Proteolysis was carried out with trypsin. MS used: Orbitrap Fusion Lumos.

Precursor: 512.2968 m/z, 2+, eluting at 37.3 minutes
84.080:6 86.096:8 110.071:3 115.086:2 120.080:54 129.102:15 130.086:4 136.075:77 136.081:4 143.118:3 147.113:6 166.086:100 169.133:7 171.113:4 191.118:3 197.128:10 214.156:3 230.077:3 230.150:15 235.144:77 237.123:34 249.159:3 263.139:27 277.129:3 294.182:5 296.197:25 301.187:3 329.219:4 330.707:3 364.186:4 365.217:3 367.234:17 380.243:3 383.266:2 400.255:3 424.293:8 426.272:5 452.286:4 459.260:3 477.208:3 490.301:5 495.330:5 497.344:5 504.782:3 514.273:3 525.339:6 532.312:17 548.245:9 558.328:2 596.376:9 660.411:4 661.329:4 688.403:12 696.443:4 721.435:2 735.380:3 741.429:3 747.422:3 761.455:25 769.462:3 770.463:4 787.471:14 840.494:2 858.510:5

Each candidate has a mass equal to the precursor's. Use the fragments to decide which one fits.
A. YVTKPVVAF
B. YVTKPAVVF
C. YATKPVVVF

The answer is A.

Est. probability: 99%
Peak identities: 84.080 -> imm(K-NH3); 120.080 -> imm(F); 136.075 -> imm(Y); 143.118 -> int. VA-CO; 166.086 -> y(1); 169.133 -> int. PV-CO; 171.113 -> int. VA; 197.128 -> int. PV; 230.150 -> int. TK; 235.144 -> a(2); 237.123 -> y(2); 263.139 -> b(2); 296.197 -> int. PVV; 329.219 -> int. VTK; 330.707 -> y(6)++; 364.186 -> b(3); 367.234 -> int. PVVA; 424.293 -> int. KPVV; 426.272 -> int. VTKP; 532.312 -> y(5); 660.411 -> y(6); 688.403 -> b(6); 761.455 -> y(7); 769.462 -> b(7)-H2O; 787.471 -> b(7); 840.494 -> b(8)-H2O; 858.510 -> b(8)